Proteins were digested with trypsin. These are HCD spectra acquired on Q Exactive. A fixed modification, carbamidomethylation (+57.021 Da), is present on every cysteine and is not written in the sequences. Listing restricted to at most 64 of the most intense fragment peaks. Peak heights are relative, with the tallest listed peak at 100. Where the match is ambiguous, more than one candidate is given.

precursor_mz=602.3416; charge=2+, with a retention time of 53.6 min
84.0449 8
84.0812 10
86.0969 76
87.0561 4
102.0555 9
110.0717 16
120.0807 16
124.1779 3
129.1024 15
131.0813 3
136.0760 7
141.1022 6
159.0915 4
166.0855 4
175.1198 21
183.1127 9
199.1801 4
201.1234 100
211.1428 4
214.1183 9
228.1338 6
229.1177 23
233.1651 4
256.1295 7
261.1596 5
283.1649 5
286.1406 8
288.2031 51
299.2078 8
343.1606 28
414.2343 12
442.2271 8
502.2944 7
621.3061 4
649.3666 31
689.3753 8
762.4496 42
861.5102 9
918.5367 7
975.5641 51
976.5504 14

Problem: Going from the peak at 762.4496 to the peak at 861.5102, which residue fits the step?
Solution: Here the gap is 99.0606, a match for valine (V) with its residue mass of 99.0684.

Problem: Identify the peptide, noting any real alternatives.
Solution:
#1 DLGGVIFVDLR, probability 99%

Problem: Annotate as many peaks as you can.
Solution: 175.12 y1, 288.20 y2, 502.29 y4, 649.37 y5, 762.45 y6, 861.51 y7, 918.54 y8, 975.56 y9, 229.12 b2, 286.14 b3, 343.16 b4, 442.23 b5, 201.12 a2, 414.23 a5, 214.12 internal GGV, 228.13 internal LGG, 233.17 internal IF-CO, 261.16 internal IF, 86.10 Imm-L/I, 120.08 Imm-F

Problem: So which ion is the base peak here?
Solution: m/z 201.1234 is a2: the first 2 residues (DL), charge 1+, minus CO.

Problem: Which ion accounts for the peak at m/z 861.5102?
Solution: Peak m/z 861.5102 -> y7: the last 7 residues (VIFVDLR), charge 1+.

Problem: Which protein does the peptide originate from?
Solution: Aspartate--tRNA ligase (aspS, E6MEI5, Pseudoramibacter alactolyticus), residues 34 to 44.

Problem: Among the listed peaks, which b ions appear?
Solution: b2, b3, b4 and b5.